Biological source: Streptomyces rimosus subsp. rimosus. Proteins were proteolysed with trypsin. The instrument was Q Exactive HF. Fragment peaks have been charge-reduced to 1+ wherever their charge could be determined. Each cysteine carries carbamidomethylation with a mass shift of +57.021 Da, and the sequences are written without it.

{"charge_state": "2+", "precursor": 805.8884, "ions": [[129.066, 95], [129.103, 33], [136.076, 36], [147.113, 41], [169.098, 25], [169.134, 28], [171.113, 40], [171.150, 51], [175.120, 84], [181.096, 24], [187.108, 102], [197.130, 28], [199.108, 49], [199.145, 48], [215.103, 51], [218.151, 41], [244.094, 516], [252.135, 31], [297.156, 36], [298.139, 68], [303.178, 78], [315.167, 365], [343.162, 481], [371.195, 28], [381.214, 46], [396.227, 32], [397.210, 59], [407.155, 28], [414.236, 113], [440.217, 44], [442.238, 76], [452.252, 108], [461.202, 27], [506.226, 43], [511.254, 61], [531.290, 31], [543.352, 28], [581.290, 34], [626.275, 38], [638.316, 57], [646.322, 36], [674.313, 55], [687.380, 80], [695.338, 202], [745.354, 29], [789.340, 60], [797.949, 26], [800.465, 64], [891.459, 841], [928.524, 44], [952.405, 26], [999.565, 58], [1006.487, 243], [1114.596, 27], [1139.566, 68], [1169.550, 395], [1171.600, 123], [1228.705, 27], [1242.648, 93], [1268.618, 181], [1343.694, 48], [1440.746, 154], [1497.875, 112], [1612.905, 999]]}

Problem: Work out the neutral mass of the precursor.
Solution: First m/z − 1.00728, then × 2: 1609.762 Da.

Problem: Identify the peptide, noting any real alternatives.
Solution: GADVVYDPVGGEAYAK (99%)

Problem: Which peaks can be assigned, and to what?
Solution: b2 129.066, y1-H2O 129.103, Imm-Y 136.076, y1 147.113, internal PV-CO 169.134, internal VV-CO 171.150, internal DV-CO 187.108, internal PV 197.130, internal VV 199.145, internal DV 215.103, y2 218.151, b3 244.094, a4 315.167, b4 343.162, y3 381.214, internal PVGGE 440.217, y4 452.252, internal PVGGEA 511.254, y5 581.290, y6 638.316, y7 695.338, y9 891.459, y10 1006.487, y11 1169.550, y12 1268.618

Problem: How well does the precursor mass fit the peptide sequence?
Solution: Theoretical m/z 805.8885; mass error -0.1 ppm.

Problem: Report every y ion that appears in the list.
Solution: y1, y2, y3, y4, y5, y6, y7, y9, y10, y11 and y12.

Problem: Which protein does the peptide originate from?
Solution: Quinone oxidoreductase 1 (qorA5, A0ABY3YUP8), residues 210 to 225.

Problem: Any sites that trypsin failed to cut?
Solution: None present.